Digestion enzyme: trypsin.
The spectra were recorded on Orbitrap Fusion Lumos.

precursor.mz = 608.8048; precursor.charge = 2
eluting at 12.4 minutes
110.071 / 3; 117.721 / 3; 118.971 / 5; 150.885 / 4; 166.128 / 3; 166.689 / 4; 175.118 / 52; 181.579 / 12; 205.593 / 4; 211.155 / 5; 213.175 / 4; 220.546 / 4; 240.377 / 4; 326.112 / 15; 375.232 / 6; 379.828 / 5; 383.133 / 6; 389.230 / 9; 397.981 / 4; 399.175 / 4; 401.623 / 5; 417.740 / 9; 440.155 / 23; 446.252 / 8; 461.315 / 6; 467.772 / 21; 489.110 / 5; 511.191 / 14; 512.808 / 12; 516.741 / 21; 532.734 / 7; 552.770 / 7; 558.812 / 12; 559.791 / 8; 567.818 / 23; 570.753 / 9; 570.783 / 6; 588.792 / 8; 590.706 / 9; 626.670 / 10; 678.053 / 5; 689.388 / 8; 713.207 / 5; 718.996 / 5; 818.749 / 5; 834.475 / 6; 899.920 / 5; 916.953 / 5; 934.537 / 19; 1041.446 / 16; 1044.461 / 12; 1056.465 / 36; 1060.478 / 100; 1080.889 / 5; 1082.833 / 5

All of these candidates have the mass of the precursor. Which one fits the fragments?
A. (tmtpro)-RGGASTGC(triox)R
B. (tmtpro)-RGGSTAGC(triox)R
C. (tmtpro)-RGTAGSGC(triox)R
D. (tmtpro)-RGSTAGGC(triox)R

(tmtpro)-RGSTAGGC(triox)R (D). Matches (b and y ions) = 7 for A, 7 for B, 7 for C and 10 for D.

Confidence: 90%
Fragment assignments: 175.118 y1 | 326.112 y2 | 383.133 y3 | 440.155 y4 | 511.191 y5 | 461.315 b1 | 389.230 b5++ | 834.475 b6 | 417.740 b6++ | 446.252 b7++ | 689.388 b4-NH3